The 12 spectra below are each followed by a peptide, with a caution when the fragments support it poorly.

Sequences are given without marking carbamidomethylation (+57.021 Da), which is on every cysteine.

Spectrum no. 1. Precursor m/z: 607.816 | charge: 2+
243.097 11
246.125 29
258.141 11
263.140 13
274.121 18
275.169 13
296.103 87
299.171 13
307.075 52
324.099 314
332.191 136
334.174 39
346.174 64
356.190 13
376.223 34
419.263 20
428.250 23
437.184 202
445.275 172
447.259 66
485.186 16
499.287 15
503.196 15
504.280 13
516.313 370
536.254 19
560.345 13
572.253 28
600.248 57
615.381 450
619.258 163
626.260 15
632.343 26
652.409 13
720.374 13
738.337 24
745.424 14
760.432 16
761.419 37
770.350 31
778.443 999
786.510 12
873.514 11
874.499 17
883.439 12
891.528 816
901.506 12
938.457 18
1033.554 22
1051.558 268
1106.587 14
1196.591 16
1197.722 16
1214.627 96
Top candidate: YCIYVAIGQK (0.99)
Identified fragments: CI-CO internal at 246.125, y2-NH3 at 258.141, YV internal at 263.140, CI internal at 274.121, y2 at 275.169, a2 at 296.103, IGQ internal at 299.171, b2 at 324.099, y3 at 332.191, YVA internal at 334.174, IYV internal at 376.223, y4-NH3 at 428.250, b3 at 437.184, y4 at 445.275, IYVA internal at 447.259, y5-NH3 at 499.287, y5 at 516.313, CIYV internal at 536.254, a4 at 572.253, b4 at 600.248, y6 at 615.381, y7-NH3 at 761.419, b6 at 770.350, y7 at 778.443, y8-NH3 at 874.499, b7 at 883.439, y8 at 891.528, y9 at 1051.558, prec at 1214.627

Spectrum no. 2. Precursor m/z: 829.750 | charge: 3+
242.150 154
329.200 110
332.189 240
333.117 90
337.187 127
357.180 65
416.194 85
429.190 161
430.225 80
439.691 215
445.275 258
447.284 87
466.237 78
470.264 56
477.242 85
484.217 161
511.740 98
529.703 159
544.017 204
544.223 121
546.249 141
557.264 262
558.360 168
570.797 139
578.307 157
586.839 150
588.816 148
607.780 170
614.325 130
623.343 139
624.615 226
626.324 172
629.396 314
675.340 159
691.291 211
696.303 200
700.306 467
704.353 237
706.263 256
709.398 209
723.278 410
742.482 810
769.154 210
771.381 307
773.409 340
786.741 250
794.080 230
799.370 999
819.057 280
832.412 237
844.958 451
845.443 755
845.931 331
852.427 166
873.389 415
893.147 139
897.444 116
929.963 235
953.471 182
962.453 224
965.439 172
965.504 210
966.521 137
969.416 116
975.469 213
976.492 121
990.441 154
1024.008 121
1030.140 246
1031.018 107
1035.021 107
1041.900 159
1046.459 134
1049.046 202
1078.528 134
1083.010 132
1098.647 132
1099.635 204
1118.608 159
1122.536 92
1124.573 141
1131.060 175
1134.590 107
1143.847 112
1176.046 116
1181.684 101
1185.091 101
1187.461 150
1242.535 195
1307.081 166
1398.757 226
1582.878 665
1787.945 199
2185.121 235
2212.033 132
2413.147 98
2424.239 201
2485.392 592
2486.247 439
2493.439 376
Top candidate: AEHSFAGVP[Oxidation]CGIM[Oxidation]DQLIALLGQK (0.40)
Identified fragments: y3 at 332.189, y4 at 445.275, y5 at 558.360, y11++ at 623.343, y6 at 629.396, b7 at 700.306, y7 at 742.482, a8 at 771.381, b8 at 799.370, b16++ at 873.389, b18++ at 965.439, b20++ at 1078.528, y10 at 1098.647, y11-CH4SO at 1181.684, b12 at 1242.535, y13-NH3 at 1398.757, y16 at 1787.945

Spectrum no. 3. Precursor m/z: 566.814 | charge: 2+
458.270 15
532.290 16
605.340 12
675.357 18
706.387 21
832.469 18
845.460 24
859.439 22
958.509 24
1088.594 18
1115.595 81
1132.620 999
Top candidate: NGVRTFPSVR (0.90)
Identified fragments: y4 at 458.270, y5 at 605.340, b6 at 675.357, y6 at 706.387, y7-NH3 at 845.460, b8 at 859.439, b9 at 958.509, prec at 1132.620

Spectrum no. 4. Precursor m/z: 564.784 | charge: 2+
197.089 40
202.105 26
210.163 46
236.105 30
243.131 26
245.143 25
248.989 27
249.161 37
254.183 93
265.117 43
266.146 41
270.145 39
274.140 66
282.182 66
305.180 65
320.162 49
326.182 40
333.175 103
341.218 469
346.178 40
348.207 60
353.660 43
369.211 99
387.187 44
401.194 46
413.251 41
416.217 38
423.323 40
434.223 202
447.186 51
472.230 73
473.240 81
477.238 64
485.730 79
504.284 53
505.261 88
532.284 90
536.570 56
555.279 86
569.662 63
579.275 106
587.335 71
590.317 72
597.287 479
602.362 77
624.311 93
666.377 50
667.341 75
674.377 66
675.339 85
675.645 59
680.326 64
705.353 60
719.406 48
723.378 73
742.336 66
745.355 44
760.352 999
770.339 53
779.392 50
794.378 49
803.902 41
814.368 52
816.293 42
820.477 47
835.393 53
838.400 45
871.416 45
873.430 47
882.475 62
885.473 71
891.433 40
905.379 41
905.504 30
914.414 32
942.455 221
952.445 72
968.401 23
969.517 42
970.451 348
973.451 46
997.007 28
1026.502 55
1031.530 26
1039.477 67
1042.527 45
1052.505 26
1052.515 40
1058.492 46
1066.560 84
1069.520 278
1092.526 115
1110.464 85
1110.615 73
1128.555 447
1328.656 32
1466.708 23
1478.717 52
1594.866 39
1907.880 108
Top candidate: SVS[Dehydrated]LYYTGEK (0.80) or S[Dehydrated]VSLYYTGEK (0.05)
Identified fragments under the best match: VS[Dehydrated]L internal at 282.182, y3 at 333.175, a4 at 341.218, S[Dehydrated]LY internal at 346.178, b4 at 369.211, y4-H2O at 416.217, y4 at 434.223, y5-H2O at 579.275, y5 at 597.287, y6-H2O at 742.336, y6 at 760.352, b8-H2O at 835.393, y7 at 873.430, y8 at 942.455, prec at 1128.555

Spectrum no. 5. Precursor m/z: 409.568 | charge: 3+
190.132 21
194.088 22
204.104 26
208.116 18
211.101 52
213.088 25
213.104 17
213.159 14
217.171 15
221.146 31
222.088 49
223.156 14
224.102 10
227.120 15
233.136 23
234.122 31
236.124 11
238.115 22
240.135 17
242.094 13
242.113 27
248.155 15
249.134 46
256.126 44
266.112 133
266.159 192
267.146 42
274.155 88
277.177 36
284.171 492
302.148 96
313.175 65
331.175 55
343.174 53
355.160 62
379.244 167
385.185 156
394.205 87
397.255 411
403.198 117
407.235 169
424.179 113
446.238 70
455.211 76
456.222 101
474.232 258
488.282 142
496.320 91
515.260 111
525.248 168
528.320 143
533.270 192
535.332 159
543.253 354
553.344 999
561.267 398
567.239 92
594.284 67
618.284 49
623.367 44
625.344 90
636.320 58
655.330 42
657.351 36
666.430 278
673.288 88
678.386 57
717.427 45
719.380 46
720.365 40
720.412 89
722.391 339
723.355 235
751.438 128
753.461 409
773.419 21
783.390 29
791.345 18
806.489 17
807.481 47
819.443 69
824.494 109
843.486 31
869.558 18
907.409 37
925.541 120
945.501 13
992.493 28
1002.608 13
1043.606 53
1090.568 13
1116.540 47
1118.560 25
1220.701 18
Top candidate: FT[Dehydrated]ATASLGVIHK (0.85)
Identified fragments: b2-H2O at 213.104, VI internal at 213.159, T[Dehydrated]AT-H2O internal at 238.115, T[Dehydrated]AT internal at 256.126, y2-H2O at 266.159, y2-NH3 at 267.146, a3 at 274.155, y5++ at 277.177, y2 at 284.171, b3 at 302.148, y3-H2O at 379.244, b4-H2O at 385.185, y3 at 397.255, b4 at 403.198, a5 at 446.238, b5-H2O at 456.222, b5 at 474.232, y4 at 496.320, a6 at 533.270, b6-H2O at 543.253, y5 at 553.344, b6 at 561.267, y6 at 666.430, y7 at 753.461, y8-H2O at 806.489, y8-NH3 at 807.481, y8 at 824.494, y9 at 925.541

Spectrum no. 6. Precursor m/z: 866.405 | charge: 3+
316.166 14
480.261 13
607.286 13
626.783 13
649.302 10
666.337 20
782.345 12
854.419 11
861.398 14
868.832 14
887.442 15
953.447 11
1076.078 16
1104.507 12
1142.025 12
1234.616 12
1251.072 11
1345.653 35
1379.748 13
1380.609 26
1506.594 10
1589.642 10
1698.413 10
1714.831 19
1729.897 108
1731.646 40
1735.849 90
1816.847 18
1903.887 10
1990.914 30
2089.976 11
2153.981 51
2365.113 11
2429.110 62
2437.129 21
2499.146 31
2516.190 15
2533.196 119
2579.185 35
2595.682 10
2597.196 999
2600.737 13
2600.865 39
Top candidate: PAFQYSSHVSLQASSGHM[Oxidation]WGTFR (0.95)
Identified fragments: b3 at 316.166, y4 at 480.261, b5 at 607.286, y11++ at 626.783, y5-NH3 at 649.302, y5 at 666.337, y14-NH3++ at 782.345, b10 at 1104.507, b12 at 1345.653, y12 at 1380.609, y16 at 1816.847, y17 at 1903.887, y18 at 1990.914, y19-CH4SO at 2089.976, y19 at 2153.981, y21-CH4SO at 2365.113, y21 at 2429.110, prec at 2597.196

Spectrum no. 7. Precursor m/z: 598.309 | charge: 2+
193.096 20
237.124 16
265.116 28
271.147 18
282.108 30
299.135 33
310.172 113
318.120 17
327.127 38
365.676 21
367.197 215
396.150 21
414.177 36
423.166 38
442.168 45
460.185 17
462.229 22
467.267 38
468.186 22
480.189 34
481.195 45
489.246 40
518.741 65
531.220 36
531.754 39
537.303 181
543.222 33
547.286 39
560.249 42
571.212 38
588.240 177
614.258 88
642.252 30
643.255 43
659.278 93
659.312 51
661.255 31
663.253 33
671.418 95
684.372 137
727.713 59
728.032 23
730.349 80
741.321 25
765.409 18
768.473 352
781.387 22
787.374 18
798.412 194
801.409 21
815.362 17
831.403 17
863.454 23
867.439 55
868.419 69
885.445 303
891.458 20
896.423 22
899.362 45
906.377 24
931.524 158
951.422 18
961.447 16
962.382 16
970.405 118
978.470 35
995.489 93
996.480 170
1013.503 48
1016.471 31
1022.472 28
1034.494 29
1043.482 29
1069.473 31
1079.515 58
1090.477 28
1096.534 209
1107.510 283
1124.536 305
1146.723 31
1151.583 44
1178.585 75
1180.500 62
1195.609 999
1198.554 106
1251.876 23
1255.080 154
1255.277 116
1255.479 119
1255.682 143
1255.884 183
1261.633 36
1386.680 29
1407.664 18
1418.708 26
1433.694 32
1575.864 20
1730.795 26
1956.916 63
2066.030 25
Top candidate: VT[Dehydrated]QSNFAVGYK (0.90)
Identified fragments: T[Dehydrated]QS internal at 299.135, y2 at 310.172, y3 at 367.197, y5 at 537.303, b6 at 659.312, y6 at 684.372, b7 at 730.349, y7-NH3 at 781.387, y7 at 798.412, y8-H2O at 867.439, y8 at 885.445, y9-H2O at 995.489, y9-NH3 at 996.480, y9 at 1013.503, y10-NH3 at 1079.515, y10 at 1096.534, prec at 1195.609

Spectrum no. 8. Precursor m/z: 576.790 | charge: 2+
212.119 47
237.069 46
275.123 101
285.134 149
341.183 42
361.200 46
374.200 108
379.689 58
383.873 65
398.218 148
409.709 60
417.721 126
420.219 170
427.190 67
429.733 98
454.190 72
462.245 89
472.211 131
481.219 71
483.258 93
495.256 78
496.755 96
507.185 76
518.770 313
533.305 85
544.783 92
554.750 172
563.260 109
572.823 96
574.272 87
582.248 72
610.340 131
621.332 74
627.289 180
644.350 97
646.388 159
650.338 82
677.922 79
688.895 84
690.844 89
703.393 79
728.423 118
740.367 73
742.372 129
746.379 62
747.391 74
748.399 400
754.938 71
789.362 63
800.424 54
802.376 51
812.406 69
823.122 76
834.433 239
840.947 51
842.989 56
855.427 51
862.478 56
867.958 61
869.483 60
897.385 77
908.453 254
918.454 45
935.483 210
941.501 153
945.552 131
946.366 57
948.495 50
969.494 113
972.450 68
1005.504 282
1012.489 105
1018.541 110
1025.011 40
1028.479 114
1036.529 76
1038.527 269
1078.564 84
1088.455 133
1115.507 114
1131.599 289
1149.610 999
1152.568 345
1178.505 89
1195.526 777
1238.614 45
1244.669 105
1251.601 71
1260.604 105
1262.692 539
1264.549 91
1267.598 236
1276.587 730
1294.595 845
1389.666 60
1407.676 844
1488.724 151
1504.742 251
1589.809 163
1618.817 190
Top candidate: FPDM[Oxidation]ILSASR (0.80)
Identified fragments: y4 at 420.219, b4 at 507.185, y5 at 533.305, y6 at 646.388, b7-H2O at 802.376, y8 at 908.453, y9-CH4SO at 941.501, y9 at 1005.504, prec at 1152.568

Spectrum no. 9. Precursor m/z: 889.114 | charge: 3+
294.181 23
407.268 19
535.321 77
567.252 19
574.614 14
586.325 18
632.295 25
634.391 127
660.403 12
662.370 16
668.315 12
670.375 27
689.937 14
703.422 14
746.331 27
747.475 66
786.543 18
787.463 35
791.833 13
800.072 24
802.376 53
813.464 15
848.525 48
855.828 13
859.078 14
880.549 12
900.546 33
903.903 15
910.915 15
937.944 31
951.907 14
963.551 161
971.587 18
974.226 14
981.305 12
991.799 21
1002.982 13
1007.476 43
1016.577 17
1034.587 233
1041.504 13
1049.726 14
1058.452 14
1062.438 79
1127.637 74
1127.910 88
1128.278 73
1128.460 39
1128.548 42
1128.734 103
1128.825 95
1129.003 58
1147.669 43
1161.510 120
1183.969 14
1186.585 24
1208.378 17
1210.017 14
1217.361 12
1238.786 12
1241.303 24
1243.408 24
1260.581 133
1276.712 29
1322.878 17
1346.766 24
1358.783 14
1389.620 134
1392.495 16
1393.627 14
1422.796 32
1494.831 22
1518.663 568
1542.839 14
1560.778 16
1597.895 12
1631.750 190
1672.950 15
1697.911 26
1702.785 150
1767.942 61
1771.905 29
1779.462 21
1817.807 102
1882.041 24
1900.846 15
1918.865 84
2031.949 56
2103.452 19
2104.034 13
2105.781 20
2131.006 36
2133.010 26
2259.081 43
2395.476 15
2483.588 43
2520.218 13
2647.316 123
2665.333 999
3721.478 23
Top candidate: AFNYHYHEVVEEIADTLVQIFK (0.99)
Identified fragments: y2 at 294.181, y3 at 407.268, y4 at 535.321, y5 at 634.391, y6 at 747.475, y7 at 848.525, y8 at 963.551, b17-H2O++ at 1007.476, y9-H2O at 1016.577, y9 at 1034.587, b8 at 1062.438, y10 at 1147.669, b9 at 1161.510, b20++ at 1186.585, b10 at 1260.581, y11 at 1276.712, b11 at 1389.620, b12 at 1518.663, b13 at 1631.750, b14 at 1702.785, b15 at 1817.807, b16-H2O at 1900.846, b16 at 1918.865, b17 at 2031.949, b18 at 2131.006, b19 at 2259.081, prec at 2665.333

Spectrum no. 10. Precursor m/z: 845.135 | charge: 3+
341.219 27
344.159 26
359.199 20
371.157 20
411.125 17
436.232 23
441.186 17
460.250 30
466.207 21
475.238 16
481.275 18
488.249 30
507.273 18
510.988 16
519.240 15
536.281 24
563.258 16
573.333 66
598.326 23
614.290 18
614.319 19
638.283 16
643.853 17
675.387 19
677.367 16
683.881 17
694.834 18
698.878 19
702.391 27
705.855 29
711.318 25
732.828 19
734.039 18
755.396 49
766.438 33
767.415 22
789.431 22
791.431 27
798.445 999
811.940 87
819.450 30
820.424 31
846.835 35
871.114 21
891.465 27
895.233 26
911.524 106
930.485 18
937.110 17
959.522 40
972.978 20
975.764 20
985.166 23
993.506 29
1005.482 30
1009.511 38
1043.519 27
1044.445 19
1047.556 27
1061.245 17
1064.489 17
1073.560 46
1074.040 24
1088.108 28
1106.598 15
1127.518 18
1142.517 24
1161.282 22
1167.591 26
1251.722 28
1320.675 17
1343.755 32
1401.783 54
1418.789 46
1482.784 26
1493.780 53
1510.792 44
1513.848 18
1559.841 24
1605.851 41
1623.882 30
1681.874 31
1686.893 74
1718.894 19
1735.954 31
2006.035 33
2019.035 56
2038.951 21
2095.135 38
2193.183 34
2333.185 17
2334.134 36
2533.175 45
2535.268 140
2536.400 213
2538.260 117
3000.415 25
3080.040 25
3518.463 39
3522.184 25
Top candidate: GGLLVNFHPSILTCLLPQLTSPR (0.90)
Identified fragments: b4 at 341.219, y3 at 359.199, y4 at 460.250, ILTC internal at 488.249, y5 at 573.333, b13++ at 675.387, b14++ at 755.396, y14-NH3++ at 791.431, y7 at 798.445, b15++ at 811.940, y8 at 911.524, y18++ at 1047.556, b20++ at 1088.108, b15-NH3 at 1605.851, b16 at 1735.954, y19 at 2193.183

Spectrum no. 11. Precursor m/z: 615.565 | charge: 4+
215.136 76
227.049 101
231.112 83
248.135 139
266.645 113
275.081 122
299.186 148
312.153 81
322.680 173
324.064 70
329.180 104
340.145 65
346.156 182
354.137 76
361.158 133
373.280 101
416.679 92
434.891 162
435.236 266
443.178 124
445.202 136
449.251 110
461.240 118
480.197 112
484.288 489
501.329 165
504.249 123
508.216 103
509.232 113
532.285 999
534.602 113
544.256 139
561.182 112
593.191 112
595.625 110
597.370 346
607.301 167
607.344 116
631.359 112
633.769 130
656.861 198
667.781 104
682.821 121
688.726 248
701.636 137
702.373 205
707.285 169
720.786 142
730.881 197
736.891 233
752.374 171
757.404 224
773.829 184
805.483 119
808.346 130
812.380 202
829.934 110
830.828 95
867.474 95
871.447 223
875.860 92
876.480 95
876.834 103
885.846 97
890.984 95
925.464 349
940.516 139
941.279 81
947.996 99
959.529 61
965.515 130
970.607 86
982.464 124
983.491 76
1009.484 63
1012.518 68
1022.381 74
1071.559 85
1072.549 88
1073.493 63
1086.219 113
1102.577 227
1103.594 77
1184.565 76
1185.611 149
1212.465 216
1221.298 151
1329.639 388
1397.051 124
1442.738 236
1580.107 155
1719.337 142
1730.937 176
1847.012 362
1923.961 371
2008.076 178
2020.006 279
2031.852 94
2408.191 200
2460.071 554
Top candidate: QFFLNNWHIFLQNCLSHLK (0.90)
Identified fragments: a2 at 248.135, y5++ at 299.186, y4 at 484.288, b8++ at 544.256, y5 at 597.370, b11++ at 730.881, y6 at 757.404, y7 at 871.447, y8-NH3 at 982.464, b10-H2O at 1329.639, b11-H2O at 1442.738, y15 at 1923.961, y16-NH3 at 2020.006

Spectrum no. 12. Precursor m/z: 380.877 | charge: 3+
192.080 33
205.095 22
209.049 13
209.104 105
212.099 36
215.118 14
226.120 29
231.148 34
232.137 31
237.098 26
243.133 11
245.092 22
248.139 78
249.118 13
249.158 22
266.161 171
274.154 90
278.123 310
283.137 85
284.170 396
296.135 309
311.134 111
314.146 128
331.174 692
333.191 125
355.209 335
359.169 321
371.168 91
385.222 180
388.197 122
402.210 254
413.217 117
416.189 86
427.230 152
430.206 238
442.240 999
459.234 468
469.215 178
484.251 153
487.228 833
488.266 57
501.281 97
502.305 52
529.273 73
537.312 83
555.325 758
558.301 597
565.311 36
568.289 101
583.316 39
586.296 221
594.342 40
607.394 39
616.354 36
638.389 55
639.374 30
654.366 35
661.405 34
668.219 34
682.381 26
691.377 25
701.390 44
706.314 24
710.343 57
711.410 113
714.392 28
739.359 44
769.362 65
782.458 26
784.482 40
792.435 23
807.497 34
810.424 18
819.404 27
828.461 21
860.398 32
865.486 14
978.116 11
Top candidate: GFT[Dehydrated]AAGVLSAHK (0.85)
Identified fragments: b2 at 205.095, AH internal at 209.104, T[Dehydrated]AA internal at 226.120, y2-H2O at 266.161, SAH-H2O internal at 278.123, T[Dehydrated]AAG internal at 283.137, y2 at 284.170, SAH internal at 296.135, a4 at 331.174, y3 at 355.209, b4 at 359.169, a5 at 402.210, b5 at 430.206, y4 at 442.240, a6 at 459.234, b6-H2O at 469.215, b6 at 487.228, y5-H2O at 537.312, y5 at 555.325, a7 at 558.301, b7-H2O at 568.289, b7 at 586.296, y7 at 711.410, y8 at 782.458

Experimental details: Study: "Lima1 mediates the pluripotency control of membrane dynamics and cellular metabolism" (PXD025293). The sample originates from Mus musculus. Protease used: trypsin. The experiment used timsTOF Pro as its mass spectrometer. Where isotope peaks gave a fragment's charge, it was converted to its singly charged m/z.